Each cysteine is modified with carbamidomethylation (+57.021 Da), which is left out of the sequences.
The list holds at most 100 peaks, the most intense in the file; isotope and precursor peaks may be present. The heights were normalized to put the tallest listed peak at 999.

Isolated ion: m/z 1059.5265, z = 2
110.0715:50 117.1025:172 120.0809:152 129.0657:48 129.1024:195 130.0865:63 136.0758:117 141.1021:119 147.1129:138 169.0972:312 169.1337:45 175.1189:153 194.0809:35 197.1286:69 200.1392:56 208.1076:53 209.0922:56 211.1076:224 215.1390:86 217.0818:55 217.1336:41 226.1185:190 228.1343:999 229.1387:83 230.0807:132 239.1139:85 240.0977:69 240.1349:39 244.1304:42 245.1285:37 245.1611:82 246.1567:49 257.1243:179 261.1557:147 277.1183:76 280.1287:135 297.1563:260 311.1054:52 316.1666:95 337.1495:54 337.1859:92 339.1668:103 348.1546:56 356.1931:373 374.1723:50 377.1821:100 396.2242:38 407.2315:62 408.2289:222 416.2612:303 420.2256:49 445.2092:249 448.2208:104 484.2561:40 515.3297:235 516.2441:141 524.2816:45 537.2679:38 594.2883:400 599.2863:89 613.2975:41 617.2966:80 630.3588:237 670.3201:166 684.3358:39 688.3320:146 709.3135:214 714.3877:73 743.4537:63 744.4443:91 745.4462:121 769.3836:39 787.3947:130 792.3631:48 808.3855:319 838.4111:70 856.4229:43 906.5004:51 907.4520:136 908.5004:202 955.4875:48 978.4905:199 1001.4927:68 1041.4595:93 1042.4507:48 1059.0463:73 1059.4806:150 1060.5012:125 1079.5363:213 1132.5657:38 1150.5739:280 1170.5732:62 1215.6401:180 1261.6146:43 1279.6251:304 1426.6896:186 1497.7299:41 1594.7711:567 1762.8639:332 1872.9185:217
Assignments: 147.1129 y1 +K | 261.1557 y2 +N | 408.2289 y3 +F | 537.2679 y4 +E | 594.2883 y5 +G | 709.3135 y6 +N[+0.9840] | 808.3855 y7 +V | 907.4520 y8 +V | 978.4905 y9 +A | 1079.5363 y10 +T | 1150.5739 y11 +A | 1279.6251 y12 +E | 1426.6896 y13 +F | 1497.7299 y14 +A | 1594.7711 y15 +P | 1762.8639 y17 +PA | 228.1343 b2 +VQ | 356.1931 b3 +Q | 524.2816 b5 +PA | 129.1024 y1-H2O | 130.0865 y1-NH3 | 244.1304 y2-NH3 | 1132.5657 y11-H2O | 1261.6146 y12-H2O | 1872.9185 y18-H2O | 211.1076 b2-NH3 | 339.1668 b3-NH3 | 200.1392 a2 | 141.1021 internal-PA-CO | 169.0972 internal-PA | 226.1185 internal-QP | 240.1349 internal-APA | 257.1243 internal-QQ | 277.1183 internal-FE | 297.1563 internal-QPA | 316.1666 internal-PAF | 337.1859 internal-PAPA | 348.1546 internal-AFE | 445.2092 internal-PAFE | 484.2561 internal-PAPAF | 516.2441 internal-PAFEA | 613.2975 internal-PAPAFE | 617.2966 internal-PAFEAT | 120.0809 imm. F | 229.1387 b2 isotope
Sequence: VQQPAPAFEATAVVN[+0.9840]GEFNK
Probability correct: 0.99
Modifications: deamidation on N15 | Formula: C95H144N24O31 | Calculated monoisotopic mass: 2117.0429 Da | Error: -2.1 ppm | Share of listed intensity explained: 62% | Bond coverage: 17 of 19 | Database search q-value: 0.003

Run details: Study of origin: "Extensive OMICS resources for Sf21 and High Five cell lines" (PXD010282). Species listed for the study: Spodoptera frugiperda and Trichoplusia ni. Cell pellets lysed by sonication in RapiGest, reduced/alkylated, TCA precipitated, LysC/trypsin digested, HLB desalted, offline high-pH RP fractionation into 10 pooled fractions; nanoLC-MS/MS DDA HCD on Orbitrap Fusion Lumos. Conditions of this sample: strain: Sf21; material: cells; extract: tryptic peptides, high pH reversed-phase prefractionated; method: MaxQuant Andromeda peak list, HCD FTMS. Proteins were subjected to digestion with trypsin. The peak lists were processed by MaxQuant, which moves fragments of known charge to their 1+ m/z.